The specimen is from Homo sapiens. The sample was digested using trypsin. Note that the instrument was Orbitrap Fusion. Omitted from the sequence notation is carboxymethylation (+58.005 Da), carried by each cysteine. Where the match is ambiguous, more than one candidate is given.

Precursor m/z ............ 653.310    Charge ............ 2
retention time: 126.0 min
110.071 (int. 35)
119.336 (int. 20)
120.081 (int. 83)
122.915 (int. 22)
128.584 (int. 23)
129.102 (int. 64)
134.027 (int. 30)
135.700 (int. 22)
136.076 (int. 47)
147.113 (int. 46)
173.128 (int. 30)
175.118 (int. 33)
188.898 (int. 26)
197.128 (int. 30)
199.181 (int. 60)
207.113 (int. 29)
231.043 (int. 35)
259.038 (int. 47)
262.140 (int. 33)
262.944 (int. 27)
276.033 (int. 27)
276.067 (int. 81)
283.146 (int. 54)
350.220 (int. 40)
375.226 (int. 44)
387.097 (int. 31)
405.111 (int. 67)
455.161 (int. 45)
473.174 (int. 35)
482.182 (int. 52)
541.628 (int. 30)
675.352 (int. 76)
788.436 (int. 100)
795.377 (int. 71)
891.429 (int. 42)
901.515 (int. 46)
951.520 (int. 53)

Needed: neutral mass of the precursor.
1304.605 Da = 2 × (m/z − 1.00728).

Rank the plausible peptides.
CNEIINWLDK (almost certain, 99%)

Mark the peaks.
147.11 y1 +K
262.14 y2 +D
375.23 y3 +L
675.35 y5 +NW
788.44 y6 +I
901.52 y7 +I
276.07 b2 +CN
405.11 b3 +E
129.10 y1-H2O
259.04 b2-NH3
387.10 b3-H2O
134.03 a1

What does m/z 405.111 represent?
The peak at m/z 405.111 belongs to b3, i.e. the first 3 residues (CNE), charge 1+.

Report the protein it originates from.
Heat shock cognate 71 kDa protein (HSPA8, P11142), residues 574 to 583.